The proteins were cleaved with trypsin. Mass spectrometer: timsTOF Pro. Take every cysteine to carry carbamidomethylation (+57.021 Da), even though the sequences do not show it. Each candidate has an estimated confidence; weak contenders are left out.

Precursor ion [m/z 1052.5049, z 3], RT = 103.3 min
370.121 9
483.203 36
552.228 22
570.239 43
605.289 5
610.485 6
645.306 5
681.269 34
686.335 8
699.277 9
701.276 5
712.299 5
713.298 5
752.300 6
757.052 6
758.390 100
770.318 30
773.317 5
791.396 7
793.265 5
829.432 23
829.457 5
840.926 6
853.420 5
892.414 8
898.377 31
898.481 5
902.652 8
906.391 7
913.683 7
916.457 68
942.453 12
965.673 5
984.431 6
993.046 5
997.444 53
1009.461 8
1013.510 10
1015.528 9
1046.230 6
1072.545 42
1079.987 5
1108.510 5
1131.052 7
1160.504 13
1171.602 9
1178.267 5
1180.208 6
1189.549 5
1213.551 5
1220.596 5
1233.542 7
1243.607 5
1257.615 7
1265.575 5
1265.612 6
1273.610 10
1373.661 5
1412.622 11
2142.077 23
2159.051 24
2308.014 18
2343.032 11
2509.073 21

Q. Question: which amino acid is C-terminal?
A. Arginine (R)

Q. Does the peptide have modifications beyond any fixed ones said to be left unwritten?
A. Yes, list cyclisation to pyroglutamate on the N-terminus.

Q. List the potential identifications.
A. (-17.03)-QEELSEAQVYLSQFFSDVGVSAPNSVWR
Confidence in the match: near certain, 99%

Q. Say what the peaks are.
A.
370.121,b3
483.203,b4
552.228,b5-H2O
570.239,b5
681.269,b6-H2O
699.277,b6
752.300,b7-H2O
758.390,y6
770.318,b7
829.432,y7
898.377,b8
916.457,y8
997.444,b9
1015.528,y9
1072.545,y10
1160.504,b10
1171.602,y11
1220.596,y22-NH3²⁺
1373.661,y13
2159.051,y19

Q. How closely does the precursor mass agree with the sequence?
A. Theoretical m/z = 1052.5034, thus error = +1.4 ppm.